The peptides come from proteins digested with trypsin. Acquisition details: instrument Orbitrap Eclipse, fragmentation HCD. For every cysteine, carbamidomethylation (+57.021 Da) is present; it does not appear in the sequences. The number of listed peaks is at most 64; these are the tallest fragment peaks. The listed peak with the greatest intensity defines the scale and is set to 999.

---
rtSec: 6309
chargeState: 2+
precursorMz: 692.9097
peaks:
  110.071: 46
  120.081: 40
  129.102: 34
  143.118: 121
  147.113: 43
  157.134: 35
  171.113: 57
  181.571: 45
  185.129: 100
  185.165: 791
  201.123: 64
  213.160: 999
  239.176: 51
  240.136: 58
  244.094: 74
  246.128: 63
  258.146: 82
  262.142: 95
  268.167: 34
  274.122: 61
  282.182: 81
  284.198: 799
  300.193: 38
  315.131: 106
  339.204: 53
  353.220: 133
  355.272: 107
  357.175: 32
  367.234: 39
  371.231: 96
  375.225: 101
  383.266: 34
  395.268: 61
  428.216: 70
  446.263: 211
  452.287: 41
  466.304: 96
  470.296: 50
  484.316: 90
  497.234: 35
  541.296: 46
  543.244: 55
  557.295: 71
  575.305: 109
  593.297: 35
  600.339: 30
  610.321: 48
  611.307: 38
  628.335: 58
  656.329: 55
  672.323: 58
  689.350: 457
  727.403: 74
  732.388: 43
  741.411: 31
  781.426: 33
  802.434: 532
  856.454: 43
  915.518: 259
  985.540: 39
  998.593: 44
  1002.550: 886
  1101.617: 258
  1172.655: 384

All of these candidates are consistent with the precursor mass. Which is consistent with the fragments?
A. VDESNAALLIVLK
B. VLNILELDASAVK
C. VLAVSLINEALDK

(C)
In terms of matched b and y ions, the counts are 1 for A, 3 for B and 15 for C.

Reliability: confident, 99%
Peak annotations:
ion	m/z
b2	213.16
y9	1002.55
b3	284.20
a2	185.17
y7	802.43
y6	689.35
y11	1172.66
y8	915.52
y10	1101.62
y4	446.26
int(AV-CO)	143.12
y5	575.31
a4	355.27
int(NEA)	315.13
y3	375.23
int(LA)	185.13
int(LAVS)	371.23
y2	262.14
int(AVS)	258.15
int(VSL-H2O)	282.18
int(NE)	244.09
y5-H2O	557.30
int(INEA)	428.22
int(SL)	201.12
int(AVS-H2O)	240.14
y6-NH3	672.32
int(AV)	171.11
b5	470.30
y1	147.11
b5-H2O	452.29
int(VSL)	300.19
int(LA-CO)	157.13
y1-H2O	129.10
b4	383.27